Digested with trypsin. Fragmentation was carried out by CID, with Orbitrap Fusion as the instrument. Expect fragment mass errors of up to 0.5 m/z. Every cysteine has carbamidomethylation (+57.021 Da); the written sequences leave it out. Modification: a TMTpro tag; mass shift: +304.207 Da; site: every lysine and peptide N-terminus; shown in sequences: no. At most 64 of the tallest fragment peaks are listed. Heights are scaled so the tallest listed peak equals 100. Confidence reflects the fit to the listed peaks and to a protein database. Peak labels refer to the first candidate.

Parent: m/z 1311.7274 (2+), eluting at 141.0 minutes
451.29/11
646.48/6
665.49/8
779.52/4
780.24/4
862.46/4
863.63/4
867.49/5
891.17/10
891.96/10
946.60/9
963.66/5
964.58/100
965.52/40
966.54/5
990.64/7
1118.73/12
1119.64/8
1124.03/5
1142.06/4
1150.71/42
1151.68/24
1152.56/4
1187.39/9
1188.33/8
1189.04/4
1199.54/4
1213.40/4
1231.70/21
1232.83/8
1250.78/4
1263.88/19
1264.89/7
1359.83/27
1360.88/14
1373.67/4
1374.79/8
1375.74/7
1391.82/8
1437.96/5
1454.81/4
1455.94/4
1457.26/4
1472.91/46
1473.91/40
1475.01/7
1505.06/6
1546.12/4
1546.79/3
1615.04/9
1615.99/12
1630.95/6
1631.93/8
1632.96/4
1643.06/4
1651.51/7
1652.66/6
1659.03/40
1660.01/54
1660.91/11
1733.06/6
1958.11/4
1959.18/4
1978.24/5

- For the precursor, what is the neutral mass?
  Neutral mass = 2 × (m/z − 1.00728) = 2621.440 Da.

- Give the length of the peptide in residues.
  It has 17 residues.

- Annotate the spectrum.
    451.29 y1+
  665.49 y3+
  867.49 y5+
  964.58 y6+
  1150.71 y7+
  1263.88 y8+
  1391.82 y9+
  646.48 b3+
  862.46 b5+
  990.64 b6+
  1118.73 b7+
  1231.70 b8+
  1359.83 b9+
  1472.91 b10+
  1659.03 b11+
  1958.11 b14+
  946.60 y6-H2O+
  1374.79 y9-NH3+
  1615.04 y11-H2O+
  1615.99 y11-NH3+
  1454.81 b10-H2O+
  1455.94 b10-NH3+
  1630.95 a11+
  965.52 y6+ isotope
  1119.64 b7+ isotope
  1151.68 y7+ isotope
  1232.83 b8+ isotope
  1264.89 y8+ isotope
  1360.88 b9+ isotope
  1375.74 y9-NH3+ isotope
  1473.91 b10+ isotope

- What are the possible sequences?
    VELSEQQLQLWPSDVDK	very strong

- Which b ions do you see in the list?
  b3, b5, b6, b7, b8, b9, b10, b11 and b14.

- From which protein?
  2',3'-cyclic-nucleotide 3'-phosphodiesterase (CNP, P09543), residues 300 to 316.